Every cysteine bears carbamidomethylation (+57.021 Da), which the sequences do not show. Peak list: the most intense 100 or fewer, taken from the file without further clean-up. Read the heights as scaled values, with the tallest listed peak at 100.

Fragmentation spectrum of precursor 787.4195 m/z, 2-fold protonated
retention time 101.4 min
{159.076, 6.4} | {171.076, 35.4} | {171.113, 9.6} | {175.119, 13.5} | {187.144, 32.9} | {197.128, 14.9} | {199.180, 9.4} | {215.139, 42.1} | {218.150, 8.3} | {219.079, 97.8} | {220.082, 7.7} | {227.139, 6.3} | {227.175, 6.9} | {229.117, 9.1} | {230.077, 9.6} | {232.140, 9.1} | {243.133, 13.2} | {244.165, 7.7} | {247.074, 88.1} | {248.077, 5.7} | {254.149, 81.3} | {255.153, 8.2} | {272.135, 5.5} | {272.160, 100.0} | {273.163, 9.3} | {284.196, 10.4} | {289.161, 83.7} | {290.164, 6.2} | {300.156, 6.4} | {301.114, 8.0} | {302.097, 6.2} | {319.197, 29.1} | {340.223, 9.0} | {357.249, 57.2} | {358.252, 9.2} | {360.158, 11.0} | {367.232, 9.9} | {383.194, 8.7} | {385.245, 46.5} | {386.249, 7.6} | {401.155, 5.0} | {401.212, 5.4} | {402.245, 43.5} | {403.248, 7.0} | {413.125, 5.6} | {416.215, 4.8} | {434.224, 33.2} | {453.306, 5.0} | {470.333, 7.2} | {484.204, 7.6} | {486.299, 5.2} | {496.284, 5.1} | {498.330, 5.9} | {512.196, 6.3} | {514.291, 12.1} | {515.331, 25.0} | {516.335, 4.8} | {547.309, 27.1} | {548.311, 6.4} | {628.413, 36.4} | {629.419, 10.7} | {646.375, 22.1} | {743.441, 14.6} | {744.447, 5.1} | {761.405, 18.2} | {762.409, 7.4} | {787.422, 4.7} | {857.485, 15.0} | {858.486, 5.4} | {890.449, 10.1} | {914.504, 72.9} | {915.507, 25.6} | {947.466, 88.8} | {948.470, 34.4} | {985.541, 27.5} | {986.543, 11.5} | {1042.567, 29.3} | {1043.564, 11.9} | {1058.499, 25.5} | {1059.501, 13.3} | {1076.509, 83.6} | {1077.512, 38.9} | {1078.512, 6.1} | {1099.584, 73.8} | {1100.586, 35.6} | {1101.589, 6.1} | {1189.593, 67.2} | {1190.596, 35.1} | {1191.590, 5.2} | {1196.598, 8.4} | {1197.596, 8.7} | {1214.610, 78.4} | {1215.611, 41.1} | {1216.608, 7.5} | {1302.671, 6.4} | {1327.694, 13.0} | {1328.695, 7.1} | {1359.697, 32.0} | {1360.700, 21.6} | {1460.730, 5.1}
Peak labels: y2 at 218.150, y3 at 319.197, y4 at 434.224, y5 at 547.309, y6 at 646.375, y7 at 761.405, y8 at 890.449, y9 at 947.466, y10 at 1076.509, y11 at 1189.593, y12 at 1302.671, y13 at 1359.697, b2 at 215.139, b3 at 272.160, b4 at 385.245, b5 at 498.330, y4-H2O at 416.215, y10-H2O at 1058.499, b2-H2O at 197.128, b3-H2O at 254.149, b4-H2O at 367.232, a2 at 187.144, a3 at 244.165, a4 at 357.249, a5 at 470.333, prec++ at 787.422, internal-TG at 159.076, internal-GL at 171.113, internal-LL-CO at 199.180, internal-LL at 227.175, internal-LD at 229.117, internal-LE at 243.133, internal-GLL at 284.196, internal-LEG at 300.156, internal-GED at 302.097, b3-H2O iso1 at 255.153, b3 iso1 at 273.163, a4 iso1 at 358.252, b4 iso1 at 386.249, y5 iso1 at 548.311, y7 iso1 at 762.409, y9 iso1 at 948.470, y10-H2O iso1 at 1059.501, y10 iso1 at 1077.512, y10 iso2 at 1078.512, y11 iso1 at 1190.596, y11 iso2 at 1191.590, y13 iso1 at 1360.700
Matches:
1) ITGLLEGEDVLDTAK, 0.99
Modifications: none
Monoisotopic mass: 1572.8247 Da
Matched intensity: 51%
Bond coverage: 12 of 14
Protein match: 3-phosphoshikimate 1-carboxyvinyltransferase (aroA, Q5LLK7)
Position in protein: 47-61
Taxon: Ruegeria pomeroyi
Residues the ladder does not order: I1-T2, A14-K15
Likely co-fragmented peptide: DMLDGGAGNDLLIGGR/2 at m/z 787.38, with y1 at 175.119, y2 at 232.140, b2 at 247.074, y3 at 289.161, b3 at 360.158, y4 at 402.245, y5 at 515.331, y6 at 628.413, y7 at 743.441, y8 at 857.485, y9 at 914.504, y10 at 985.541, y11 at 1042.567, y12 at 1099.584, y13 at 1214.610, y14 at 1327.694

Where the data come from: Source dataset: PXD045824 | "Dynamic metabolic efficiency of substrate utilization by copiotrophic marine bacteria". Species in the dataset: Alteromonas macleodii and Ruegeria pomeroyi DSS-3. Recorded for this sample: strain: DSS-3; material: cells; medium: acetate. The peptides come from proteins digested with trypsin. The measurements were made on Orbitrap Fusion.